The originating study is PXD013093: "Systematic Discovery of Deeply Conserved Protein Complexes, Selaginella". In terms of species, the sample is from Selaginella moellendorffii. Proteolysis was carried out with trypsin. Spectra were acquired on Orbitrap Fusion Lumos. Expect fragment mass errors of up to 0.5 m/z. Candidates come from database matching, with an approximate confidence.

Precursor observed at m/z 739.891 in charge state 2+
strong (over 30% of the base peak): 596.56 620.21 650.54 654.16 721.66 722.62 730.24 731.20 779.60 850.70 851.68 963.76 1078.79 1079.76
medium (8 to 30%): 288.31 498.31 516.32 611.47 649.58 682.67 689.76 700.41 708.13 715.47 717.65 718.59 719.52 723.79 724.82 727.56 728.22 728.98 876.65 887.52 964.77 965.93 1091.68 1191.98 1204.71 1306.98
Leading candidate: TADLDLAEFDIKK
How sure: 99%
PTMs: none | Formula: C66H107N15O23 | Calculated mass: 1477.7664 Da | Matched intensity: 62% | Cleavages seen: 10 of 12 | Precursor neutral mass: 1477.767 Da
Marked peaks: y(7) 850.70; y(11)++ 654.16; y(9) 1078.79; y(8) 963.76; precursor-H2O++ 731.20; y(6) 779.60; y(5) 650.54; y(9) isotope 1079.76; y(7) isotope 851.68; y(10)++ 596.56; b(5) 516.32; y(8) isotope 964.77; y(10) 1191.98; b(7) 700.41; b(10) 1091.68; y(12)++ 689.76; y(11) 1306.98; b(3) 288.31; b(11) 1204.71; b(5)-H2O 498.31; b(6)-H2O 611.47